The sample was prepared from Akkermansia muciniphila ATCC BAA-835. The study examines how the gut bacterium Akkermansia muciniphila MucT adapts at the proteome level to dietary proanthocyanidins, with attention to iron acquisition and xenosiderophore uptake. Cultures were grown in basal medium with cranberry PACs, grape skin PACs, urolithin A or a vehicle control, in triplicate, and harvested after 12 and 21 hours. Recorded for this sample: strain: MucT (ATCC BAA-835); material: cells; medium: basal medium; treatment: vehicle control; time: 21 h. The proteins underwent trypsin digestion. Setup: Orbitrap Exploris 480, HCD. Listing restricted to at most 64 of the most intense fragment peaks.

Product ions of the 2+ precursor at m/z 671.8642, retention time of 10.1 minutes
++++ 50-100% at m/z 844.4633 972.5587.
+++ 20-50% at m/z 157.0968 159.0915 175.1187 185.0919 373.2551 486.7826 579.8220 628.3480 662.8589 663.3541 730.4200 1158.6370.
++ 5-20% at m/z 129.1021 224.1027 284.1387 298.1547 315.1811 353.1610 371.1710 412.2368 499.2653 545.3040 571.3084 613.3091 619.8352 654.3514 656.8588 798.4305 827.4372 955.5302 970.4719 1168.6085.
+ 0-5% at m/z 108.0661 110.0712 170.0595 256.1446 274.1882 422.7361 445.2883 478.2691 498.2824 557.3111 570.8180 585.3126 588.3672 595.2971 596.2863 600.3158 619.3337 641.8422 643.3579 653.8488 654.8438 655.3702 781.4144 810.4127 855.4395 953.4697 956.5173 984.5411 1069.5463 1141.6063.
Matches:
* SPWKNGKGDVVR, probability 99%
Formula: C59H95N19O17; Calculated mass: 1341.7153 Da; Explained intensity: 88%; Bond coverage: 10 of 11; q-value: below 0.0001; Observed mass: 1341.714 Da
Marked peaks: {"a2": 157.0968, "imm. W": 159.0915, "y1": 175.1187, "b2": 185.0919, "internal PW-CO": 256.1446, "y2": 274.1882, "internal PW": 284.1387, "internal WK": 315.1811, "b3-H2O": 353.1610, "b3": 371.1710, "y3": 373.2551, "internal PWK": 412.2368, "y8++": 422.7361, "y9-NH3++": 478.2691, "y9++": 486.7826, "b4": 499.2653, "y5": 545.3040, "y10-H2O++": 570.8180, "y10-NH3++": 571.3084, "y10++": 579.8220, "a5": 585.3126, "b5-H2O": 595.2971, "b5-NH3": 596.2863, "b5": 613.3091, "y11-NH3++": 619.8352, "y11++": 628.3480, "precursor-H2O++": 662.8589, "precursor-NH3++": 663.3541, "y7": 730.4200, "b7": 798.4305, "y8-NH3": 827.4372, "y8": 844.4633, "b8": 855.4395, "y9-NH3": 955.5302, "b9": 970.4719, "y9": 972.5587, "b10": 1069.5463, "y10-NH3": 1141.6063, "y10": 1158.6370, "b11": 1168.6085}